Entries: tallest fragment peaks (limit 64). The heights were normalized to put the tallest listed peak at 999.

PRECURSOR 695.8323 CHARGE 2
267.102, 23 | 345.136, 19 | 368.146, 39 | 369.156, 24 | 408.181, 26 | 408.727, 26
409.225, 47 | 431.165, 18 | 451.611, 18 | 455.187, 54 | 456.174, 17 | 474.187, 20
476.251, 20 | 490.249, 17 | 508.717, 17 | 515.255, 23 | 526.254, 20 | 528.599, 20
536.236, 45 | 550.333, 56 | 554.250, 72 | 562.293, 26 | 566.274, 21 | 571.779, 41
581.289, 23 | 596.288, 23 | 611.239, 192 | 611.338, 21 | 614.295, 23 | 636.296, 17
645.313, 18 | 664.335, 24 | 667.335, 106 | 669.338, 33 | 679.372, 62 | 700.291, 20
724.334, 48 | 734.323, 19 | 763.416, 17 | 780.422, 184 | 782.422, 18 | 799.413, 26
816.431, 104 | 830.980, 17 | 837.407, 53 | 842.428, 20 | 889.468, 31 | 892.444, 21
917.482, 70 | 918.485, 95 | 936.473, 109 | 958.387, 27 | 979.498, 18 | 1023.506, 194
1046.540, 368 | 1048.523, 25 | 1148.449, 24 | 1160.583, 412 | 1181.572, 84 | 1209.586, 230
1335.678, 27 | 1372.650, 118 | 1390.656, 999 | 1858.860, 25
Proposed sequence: TEHSVLIHEYY
Reliability: 99%
Molecular formula: C64H91N15O20
Mass error: -4.6 ppm
Share of listed intensity explained: 74%
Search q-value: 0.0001
Protein: Eukaryotic translation initiation factor 3 subunit F (EIF3F, O00303)
Protein positions: 180-190
Interpreted peaks:
m/z 345.136: y2
m/z 368.146: b3
m/z 455.187: b4
m/z 456.174: y3-H2O
m/z 474.187: y3
m/z 526.254: a5
m/z 536.236: b5-H2O
m/z 554.250: b5
m/z 571.779: y9-H2O²⁺
m/z 596.288: b10-H2O²⁺
m/z 611.239: y4
m/z 636.296: y10-H2O²⁺
m/z 645.313: y10²⁺
m/z 667.335: b6
m/z 724.334: y5
m/z 780.422: b7
m/z 837.407: y6
m/z 917.482: b8
m/z 918.485: y7-H2O
m/z 936.473: y7
m/z 1023.506: y8
m/z 1046.540: b9
m/z 1160.583: y9
m/z 1209.586: b10
m/z 1390.656: precursor

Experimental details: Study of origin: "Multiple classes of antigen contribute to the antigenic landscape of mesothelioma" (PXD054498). This sample is of Homo sapiens origin. Sample conditions: material: pleural effusion cells; clinical group: epithelioid malignant pleural mesothelioma; extract: HLA class I peptides (W6/32 immunoprecipitation). Digestion enzyme: none used. Acquired on Bruker Daltonics timsTOF series.